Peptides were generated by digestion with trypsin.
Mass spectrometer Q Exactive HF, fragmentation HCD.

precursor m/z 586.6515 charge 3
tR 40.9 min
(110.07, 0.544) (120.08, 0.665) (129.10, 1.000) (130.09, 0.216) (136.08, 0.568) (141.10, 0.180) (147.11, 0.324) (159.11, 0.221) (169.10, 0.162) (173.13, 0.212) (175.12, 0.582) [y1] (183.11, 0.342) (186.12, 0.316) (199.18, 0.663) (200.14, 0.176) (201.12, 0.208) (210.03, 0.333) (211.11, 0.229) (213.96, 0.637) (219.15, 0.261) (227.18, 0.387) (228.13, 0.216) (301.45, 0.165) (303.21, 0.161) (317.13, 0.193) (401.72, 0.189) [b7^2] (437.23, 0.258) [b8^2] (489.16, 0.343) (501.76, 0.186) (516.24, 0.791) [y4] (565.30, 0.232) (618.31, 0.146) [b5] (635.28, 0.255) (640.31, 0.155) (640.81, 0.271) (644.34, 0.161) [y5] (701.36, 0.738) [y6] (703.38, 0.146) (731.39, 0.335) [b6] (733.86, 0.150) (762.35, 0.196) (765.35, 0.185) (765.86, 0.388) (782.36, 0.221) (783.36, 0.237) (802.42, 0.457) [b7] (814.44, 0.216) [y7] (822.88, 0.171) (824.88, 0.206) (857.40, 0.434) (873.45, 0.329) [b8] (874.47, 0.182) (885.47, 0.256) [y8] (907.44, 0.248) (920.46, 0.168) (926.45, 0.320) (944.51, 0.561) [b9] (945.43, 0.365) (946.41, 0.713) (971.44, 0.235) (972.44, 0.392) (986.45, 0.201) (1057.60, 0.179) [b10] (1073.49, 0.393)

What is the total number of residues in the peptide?
A total of 16 residues.

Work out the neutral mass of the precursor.
M = (m/z − 1.00728) × 3 = 1756.933 Da.

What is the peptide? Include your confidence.
RLC[Carbamidomethyl]STLAAALGKPEDR
Certainty: 0.99